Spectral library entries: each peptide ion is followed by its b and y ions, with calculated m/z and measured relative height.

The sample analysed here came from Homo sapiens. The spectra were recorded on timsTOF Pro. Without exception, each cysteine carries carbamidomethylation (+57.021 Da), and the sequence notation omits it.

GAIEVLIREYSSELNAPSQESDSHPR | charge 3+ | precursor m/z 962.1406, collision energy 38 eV
496.26 (I=72) "y4"
570.26 (I=84) "y10++"
605.78 (I=61) "y11++"
698.32 (I=100) "y6"
780.92 (I=100) "b14++"
837.94 (I=70) "b15++"
852.53 (I=47) "b8"
873.46 (I=53) "b16++"
955.42 (I=49) "y8"
1139.51 (I=45) "y10"
1210.54 (I=48) "y11"
1257.61 (I=94) "y22++"
1307.12 (I=67) "b24++"
1447.74 (I=78) "b13"

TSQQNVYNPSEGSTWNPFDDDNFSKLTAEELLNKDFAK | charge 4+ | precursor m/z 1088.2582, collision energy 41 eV
445.20 (I=30) "b4"
639.34 (I=100) "y11++"
658.32 (I=67) "b6"
821.38 (I=42) "b7"
835.47 (I=66) "y7"
935.42 (I=17) "b8"
1099.55 (I=46) "y19++"
1277.67 (I=29) "y11"
1336.15 (I=59) "y23++"

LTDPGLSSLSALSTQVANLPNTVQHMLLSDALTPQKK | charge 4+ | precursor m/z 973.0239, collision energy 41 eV
301.19 (I=50) "y5++"
484.24 (I=74) "b5"
500.32 (I=52) "y4"
597.32 (I=45) "b6"
607.36 (I=100) "y11++"
684.36 (I=21) "b7"
771.39 (I=36) "b8"
785.49 (I=16) "y7"
884.47 (I=6) "b9"
962.52 (I=55) "y17++"
971.50 (I=13) "b10"
1011.05 (I=77) "y18++"
1042.54 (I=49) "b11"
1067.59 (I=62) "y19++"
1124.61 (I=28) "y20++"
1155.63 (I=58) "b12"
1160.13 (I=52) "y21++"
1209.66 (I=68) "y22++"
1213.72 (I=74) "y11"
1273.69 (I=27) "y23++"
1481.81 (I=35) "y13"

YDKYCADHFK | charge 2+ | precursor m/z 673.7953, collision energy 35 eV
279.10 (I=59) "b2"
546.27 (I=77) "y4"
801.32 (I=81) "b6"
916.35 (I=11) "b7"
940.40 (I=83) "y7"
1068.49 (I=100) "y8"

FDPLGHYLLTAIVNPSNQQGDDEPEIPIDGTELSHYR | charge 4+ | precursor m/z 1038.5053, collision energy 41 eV
562.27 (I=26) "y4"
614.82 (I=37) "b11++"
644.32 (I=100) "y11++"
667.32 (I=24) "b6"
671.36 (I=42) "b12++"
675.36 (I=24) "y5"
700.86 (I=38) "y12++"
777.92 (I=40) "b14++"
813.91 (I=37) "y14++"
830.38 (I=24) "b7"
1077.50 (I=25) "y9"
1190.58 (I=29) "y10"
1228.64 (I=47) "b11"
1250.56 (I=27) "y22++"
1287.63 (I=25) "y11"
1299.09 (I=14) "y23++"
1341.72 (I=9) "b12"

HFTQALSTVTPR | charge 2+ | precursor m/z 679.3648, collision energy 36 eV
285.13 (I=40) "b2"
386.18 (I=41) "b3"
573.34 (I=49) "y5"
585.28 (I=41) "b5"
660.37 (I=58) "y6"
698.36 (I=47) "b6"
773.45 (I=58) "y7"
844.49 (I=47) "y8"
972.55 (I=100) "y9"
1073.59 (I=68) "y10"
1220.66 (I=8) "y11"

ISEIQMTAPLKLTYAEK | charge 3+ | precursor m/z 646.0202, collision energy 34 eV
611.30 (I=85) "y5"
724.39 (I=59) "y6"
803.95 (I=100) "y14++"
868.47 (I=76) "y15++"
911.98 (I=82) "y16++"
1062.62 (I=32) "y9"
1133.66 (I=75) "y10"

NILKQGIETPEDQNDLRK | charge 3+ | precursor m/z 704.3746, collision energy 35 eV
387.22 (I=35) "y6++"
416.30 (I=58) "y3"
444.73 (I=100) "y7++"
469.31 (I=7) "b4"
557.78 (I=54) "y9++"
597.37 (I=30) "b5"
608.30 (I=62) "y10++"
645.37 (I=64) "y5"
672.82 (I=49) "y11++"
729.37 (I=57) "y12++"
757.88 (I=18) "y13++"
767.48 (I=36) "b7"
773.43 (I=43) "y6"
821.91 (I=52) "y14++"
885.95 (I=37) "y15++"
888.45 (I=29) "y7"
896.52 (I=21) "b8"
942.49 (I=74) "y16++"
1017.50 (I=27) "y8"
1114.55 (I=33) "y9"
1215.60 (I=24) "y10"
1338.69 (I=36) "b12"
1344.64 (I=12) "y11"

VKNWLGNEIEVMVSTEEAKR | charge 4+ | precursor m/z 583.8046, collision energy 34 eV
410.71 (I=67) "y7++"
503.29 (I=57) "y4"
525.77 (I=57) "y9++"
528.29 (I=77) "b4"
632.34 (I=38) "y5"
733.38 (I=89) "y6"
812.44 (I=29) "b7"
820.42 (I=100) "y7"
919.48 (I=37) "y8"
941.48 (I=24) "b8"
1050.52 (I=66) "y9"

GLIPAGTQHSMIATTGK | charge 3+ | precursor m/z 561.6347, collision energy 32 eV
305.18 (I=66) "y3"
406.23 (I=48) "y4"
473.24 (I=100) "y9++"
590.35 (I=13) "y6"
651.83 (I=49) "y13++"
700.35 (I=49) "y14++"
721.39 (I=35) "y7"
808.42 (I=28) "y8"
945.48 (I=20) "y9"
1073.54 (I=29) "y10"

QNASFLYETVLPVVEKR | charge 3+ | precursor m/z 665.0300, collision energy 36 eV
364.23 (I=92) "y6++"
432.26 (I=80) "y3"
727.45 (I=63) "y6"
840.53 (I=100) "y7"
953.44 (I=57) "b8"
1040.65 (I=45) "y9"
1169.69 (I=41) "y10"